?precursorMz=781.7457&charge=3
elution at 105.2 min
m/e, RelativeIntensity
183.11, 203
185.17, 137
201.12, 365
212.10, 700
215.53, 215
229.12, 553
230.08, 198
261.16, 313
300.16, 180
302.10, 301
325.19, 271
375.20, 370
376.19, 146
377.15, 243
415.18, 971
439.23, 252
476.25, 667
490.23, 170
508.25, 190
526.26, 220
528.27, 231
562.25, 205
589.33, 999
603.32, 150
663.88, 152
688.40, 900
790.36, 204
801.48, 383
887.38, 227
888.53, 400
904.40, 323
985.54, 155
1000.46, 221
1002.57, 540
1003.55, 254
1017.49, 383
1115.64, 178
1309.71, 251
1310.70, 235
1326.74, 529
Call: IDADIFDNLPNLNSLVLTNNK
Conf.: near certain, 99%
Modifications: none
Formula: C103H167N27O35
Calculated monoisotopic mass: 2342.2118 Da
Backbone bonds with an ion: 16 of 20
From protein: U2 small nuclear ribonucleoprotein A', putative (PF3D7_1369700, C0H5L8)
Species: Plasmodium falciparum
Observed mass: 2342.215 Da
Residues whose order the peaks leave open: I1-D2, F6-D7, P10-N11, N20-K21
Marked peaks:
201.12  a(2)
212.10  internal PN
229.12  b(2)
230.08  internal DN
261.16  y(2)
300.16  b(3)
302.10  internal DAD
325.19  internal NLP
375.20  y(3)
376.19  internal DIF
377.15  internal FDN
415.18  b(4)
439.23  internal NLPN
476.25  y(4)
490.23  internal IFDN
526.26  internal PNLNS
528.27  b(5)
589.33  y(5)
663.88  y(12)++
688.40  y(6)
790.36  b(7)
801.48  y(7)
887.38  b(8)-NH3
888.53  y(8)
904.40  b(8)
985.54  y(9)-NH3
1000.46  b(9)-NH3
1002.57  y(9)
1017.49  b(9)
1115.64  y(10)
1309.71  y(12)-NH3
1326.74  y(12)

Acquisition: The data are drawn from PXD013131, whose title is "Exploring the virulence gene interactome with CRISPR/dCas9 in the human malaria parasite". The material is from Plasmodium falciparum 3D7. Conditions of this sample: strain: 3D7. Enzymatic digestion was performed using trypsin. Fragment spectra were generated by HCD and measured on Q Exactive HF-X.